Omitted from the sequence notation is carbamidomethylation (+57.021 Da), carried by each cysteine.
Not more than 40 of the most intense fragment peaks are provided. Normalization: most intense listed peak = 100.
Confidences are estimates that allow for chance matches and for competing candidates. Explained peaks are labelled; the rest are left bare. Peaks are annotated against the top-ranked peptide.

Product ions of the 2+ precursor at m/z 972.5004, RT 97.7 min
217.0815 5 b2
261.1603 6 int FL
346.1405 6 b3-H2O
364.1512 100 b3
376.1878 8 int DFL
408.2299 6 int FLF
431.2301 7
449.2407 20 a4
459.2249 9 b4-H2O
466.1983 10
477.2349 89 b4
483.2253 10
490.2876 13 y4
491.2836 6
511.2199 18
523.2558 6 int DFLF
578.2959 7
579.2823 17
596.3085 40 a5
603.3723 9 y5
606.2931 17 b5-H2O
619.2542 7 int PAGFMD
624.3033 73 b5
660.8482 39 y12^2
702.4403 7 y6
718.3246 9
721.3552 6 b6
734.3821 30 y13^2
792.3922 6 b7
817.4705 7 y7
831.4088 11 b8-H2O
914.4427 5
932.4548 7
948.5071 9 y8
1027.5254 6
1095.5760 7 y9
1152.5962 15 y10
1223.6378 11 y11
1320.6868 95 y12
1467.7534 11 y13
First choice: TDFLFPAGFMDVITIEK
Probability: 0.99
Mods: none
Theoretical neutral mass: 1942.9750 Da
Error: +5.8 ppm
Bond coverage: 12 of 16
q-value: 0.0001
Order not shown by the fragments: T1-D2, T14-K17

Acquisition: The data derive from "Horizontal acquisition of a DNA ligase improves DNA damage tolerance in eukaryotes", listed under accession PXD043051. Source organism: Adineta vaga. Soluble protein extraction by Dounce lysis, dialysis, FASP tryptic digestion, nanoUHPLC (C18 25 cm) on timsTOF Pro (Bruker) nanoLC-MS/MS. Sample conditions: material: whole animal soluble protein extract. Peptides were produced with trypsin as the protease. Instrument used: timsTOF Pro.